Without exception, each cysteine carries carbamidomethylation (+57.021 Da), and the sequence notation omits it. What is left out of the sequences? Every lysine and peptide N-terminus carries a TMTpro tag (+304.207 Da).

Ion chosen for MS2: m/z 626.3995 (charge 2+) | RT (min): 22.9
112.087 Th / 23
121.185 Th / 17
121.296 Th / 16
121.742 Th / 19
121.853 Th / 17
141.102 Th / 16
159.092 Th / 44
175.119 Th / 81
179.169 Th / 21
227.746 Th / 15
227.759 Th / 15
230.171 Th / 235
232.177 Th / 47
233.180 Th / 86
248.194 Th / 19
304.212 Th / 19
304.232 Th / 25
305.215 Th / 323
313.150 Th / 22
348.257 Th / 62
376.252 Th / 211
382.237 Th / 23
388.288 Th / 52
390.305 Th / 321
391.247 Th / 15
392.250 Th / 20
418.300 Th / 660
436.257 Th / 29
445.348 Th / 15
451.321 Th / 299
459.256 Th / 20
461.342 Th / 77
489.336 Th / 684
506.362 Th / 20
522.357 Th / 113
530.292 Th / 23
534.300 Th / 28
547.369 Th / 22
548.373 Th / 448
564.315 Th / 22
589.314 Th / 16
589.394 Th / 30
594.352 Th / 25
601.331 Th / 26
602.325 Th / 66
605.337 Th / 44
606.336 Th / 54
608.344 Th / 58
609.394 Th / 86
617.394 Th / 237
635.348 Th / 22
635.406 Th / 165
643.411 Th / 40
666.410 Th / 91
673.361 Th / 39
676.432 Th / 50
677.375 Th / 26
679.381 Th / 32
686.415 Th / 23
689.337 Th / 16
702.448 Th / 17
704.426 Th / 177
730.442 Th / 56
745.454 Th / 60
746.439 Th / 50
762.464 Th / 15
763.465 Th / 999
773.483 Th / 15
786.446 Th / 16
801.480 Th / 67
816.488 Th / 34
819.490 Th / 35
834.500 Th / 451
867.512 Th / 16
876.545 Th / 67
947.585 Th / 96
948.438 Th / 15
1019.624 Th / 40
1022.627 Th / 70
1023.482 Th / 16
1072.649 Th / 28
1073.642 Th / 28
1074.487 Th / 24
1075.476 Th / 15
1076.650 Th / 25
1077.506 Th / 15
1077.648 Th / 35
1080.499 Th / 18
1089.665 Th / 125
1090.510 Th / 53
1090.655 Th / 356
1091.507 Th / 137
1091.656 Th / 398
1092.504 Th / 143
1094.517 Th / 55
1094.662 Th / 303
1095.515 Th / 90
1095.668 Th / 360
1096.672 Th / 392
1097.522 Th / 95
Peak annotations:
  451.321 y1
  522.357 y2
  609.394 y3
  666.410 y4
  763.465 y5
  382.237 y5^2+
  834.500 y6
  418.300 b1
  489.336 b2
  643.411 b4
  730.442 b5
  801.480 b6
  745.454 y5-H2O
  746.439 y5-NH3
  816.488 y6-H2O
  390.305 a1
  461.342 a2
  702.448 a5
  773.483 a6
  617.394 prec-H2O^2+
  313.150 int. APGS
  305.215 tag ion
Likeliest peptide: IAPGSAK
Confidence: 99%
PTMs: only the fixed ones | Elemental formula: C44[13C]14H100N10[15N]4O15 | Error: +0.1 ppm | Intensity explained: 46% | From protein: tRNA-specific adenosine deaminase 1 (ADAT1, Q9BUB4) | Protein positions: 246-252 | Taxon: Homo sapiens | Order not shown by the fragments: none

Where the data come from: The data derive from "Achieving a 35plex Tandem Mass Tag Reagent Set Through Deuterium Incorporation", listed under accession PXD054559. The sample originates from Homo sapiens. Sample conditions: material: cells. The sample was digested using trypsin. MS2 fragmentation method: HCD.